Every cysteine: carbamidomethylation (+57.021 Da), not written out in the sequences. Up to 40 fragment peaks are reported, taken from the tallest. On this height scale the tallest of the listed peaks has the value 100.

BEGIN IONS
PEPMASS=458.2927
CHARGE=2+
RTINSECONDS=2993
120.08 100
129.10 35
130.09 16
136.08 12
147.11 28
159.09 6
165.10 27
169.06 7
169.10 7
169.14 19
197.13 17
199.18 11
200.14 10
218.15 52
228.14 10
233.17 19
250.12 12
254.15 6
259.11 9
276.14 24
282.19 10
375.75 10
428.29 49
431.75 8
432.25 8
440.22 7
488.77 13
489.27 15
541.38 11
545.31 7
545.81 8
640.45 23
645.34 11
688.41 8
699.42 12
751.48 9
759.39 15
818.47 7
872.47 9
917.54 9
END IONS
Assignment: FQVIPAIK [0.98]
Modified residues: none | Molecular formula: C45H74N10O10 | Precursor error: +13.0 ppm | Explained intensity: 46% | Backbone bonds with an ion: 4 of 7 | Source protein: AIPR family protein (MX635_10180, A0AAW8RAR8) | Position in protein: 206-213 | Observed mass: 914.571 Da | Order not fixed by the main ion series: F1-Q2, P5-I7
Peak assignments:
147.11  y1
428.29  y4
541.38  y5
640.45  y6
276.14  b2
129.10  y1-18
130.09  y1-17
751.48  y7-17
259.11  b2-17
282.19  int(IPA)
120.08  F immonium

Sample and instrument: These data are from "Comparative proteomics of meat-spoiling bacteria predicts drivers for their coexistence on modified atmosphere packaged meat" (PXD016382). Experimental condition: material: bacterial cells; medium: meat simulation medium; time: exponential growth phase. The digesting enzyme was trypsin. Acquisition: HCD on Q Exactive HF-X.